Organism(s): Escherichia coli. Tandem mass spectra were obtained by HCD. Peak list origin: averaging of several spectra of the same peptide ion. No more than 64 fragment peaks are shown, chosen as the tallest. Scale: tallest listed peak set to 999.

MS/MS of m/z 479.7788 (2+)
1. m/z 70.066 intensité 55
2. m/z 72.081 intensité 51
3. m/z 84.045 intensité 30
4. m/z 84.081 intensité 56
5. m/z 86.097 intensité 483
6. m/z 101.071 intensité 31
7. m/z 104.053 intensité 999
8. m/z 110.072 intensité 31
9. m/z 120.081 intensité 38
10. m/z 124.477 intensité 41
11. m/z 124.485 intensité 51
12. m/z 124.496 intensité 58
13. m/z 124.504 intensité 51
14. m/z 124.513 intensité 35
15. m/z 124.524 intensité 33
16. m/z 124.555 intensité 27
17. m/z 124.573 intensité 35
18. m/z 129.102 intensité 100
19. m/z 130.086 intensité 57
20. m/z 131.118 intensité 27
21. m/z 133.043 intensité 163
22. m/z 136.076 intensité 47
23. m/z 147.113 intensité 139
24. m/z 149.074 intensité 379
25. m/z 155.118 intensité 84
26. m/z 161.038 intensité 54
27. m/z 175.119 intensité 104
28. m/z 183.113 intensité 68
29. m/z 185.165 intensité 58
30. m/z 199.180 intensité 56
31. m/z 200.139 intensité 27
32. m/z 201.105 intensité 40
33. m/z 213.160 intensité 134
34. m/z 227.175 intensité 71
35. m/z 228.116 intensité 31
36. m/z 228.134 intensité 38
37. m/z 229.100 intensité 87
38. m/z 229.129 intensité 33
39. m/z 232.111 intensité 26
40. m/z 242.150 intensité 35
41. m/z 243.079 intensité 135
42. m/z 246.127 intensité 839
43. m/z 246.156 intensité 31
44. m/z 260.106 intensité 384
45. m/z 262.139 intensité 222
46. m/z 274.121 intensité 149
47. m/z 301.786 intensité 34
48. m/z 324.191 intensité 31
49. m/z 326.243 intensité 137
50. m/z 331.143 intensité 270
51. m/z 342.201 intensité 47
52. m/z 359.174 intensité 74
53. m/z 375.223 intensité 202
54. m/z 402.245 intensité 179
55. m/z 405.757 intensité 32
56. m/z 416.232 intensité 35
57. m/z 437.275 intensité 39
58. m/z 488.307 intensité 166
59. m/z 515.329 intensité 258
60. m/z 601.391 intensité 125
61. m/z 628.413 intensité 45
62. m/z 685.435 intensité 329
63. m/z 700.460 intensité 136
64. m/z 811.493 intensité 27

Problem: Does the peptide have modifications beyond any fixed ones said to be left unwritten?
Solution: Yep: carbamidomethylation on C1.

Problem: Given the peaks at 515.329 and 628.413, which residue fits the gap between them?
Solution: The gap amounts to 113.084; the matching residue is leucine or isoleucine (L/I) at residue mass 113.084.

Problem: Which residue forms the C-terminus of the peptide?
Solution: Arginine [R].

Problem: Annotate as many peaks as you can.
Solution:
175.119 y1 +R
246.156 y2 +A
402.245 y4 +GV
515.329 y5 +I
628.413 y6 +I
685.435 y7 +G
274.121 b2 +C(cam)L
331.143 b3 +G
229.129 y2-NH3
133.043 a1
246.127 a2
228.134 int(GVA)
72.081 imm V
86.097 imm L/I

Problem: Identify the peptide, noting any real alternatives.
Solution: C(cam)LGIIGVAR (confidence 0.99)